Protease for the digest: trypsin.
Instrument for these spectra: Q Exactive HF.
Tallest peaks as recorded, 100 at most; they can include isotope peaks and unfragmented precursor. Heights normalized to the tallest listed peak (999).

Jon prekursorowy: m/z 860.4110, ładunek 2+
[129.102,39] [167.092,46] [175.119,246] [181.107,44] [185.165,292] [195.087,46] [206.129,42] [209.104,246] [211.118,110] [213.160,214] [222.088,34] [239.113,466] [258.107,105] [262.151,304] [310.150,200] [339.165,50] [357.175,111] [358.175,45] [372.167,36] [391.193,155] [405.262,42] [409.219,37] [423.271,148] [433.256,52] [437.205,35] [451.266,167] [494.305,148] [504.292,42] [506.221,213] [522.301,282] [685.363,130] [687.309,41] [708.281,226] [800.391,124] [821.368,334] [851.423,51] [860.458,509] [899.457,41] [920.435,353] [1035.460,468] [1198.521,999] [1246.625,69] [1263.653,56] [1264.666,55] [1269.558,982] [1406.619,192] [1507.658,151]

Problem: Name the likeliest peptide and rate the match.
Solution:
  LVTHAYDVLSDDESR (99%)

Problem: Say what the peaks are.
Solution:
y1: 175.119
HA-CO internal: 181.107
a2: 185.165
HA internal: 209.104
TH-CO internal: 211.118
b2: 213.160
TH internal: 239.113
y2: 262.151
THA internal: 310.150
HAY internal: 372.167
y3: 391.193
VTHA internal: 409.219
a4: 423.271
b4-H2O: 433.256
b4: 451.266
a5: 494.305
b5-H2O: 504.292
y4: 506.221
b5: 522.301
b6: 685.363
y6: 708.281
b7: 800.391
y7: 821.368
b8: 899.457
y8: 920.435
y9: 1035.460
y10: 1198.521
y11: 1269.558
y12: 1406.619
y13: 1507.658

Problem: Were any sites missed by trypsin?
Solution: Missed sites: 0.

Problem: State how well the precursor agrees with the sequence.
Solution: m/z (calc) = 860.4128; error = -2.1 ppm.

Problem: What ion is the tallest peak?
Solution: The ion y10 gives the peak at m/z 1198.521; it corresponds to the last 10 residues (YDVLSDDESR), charge 1+.

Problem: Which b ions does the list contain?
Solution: b2, b4, b5, b6, b7 and b8.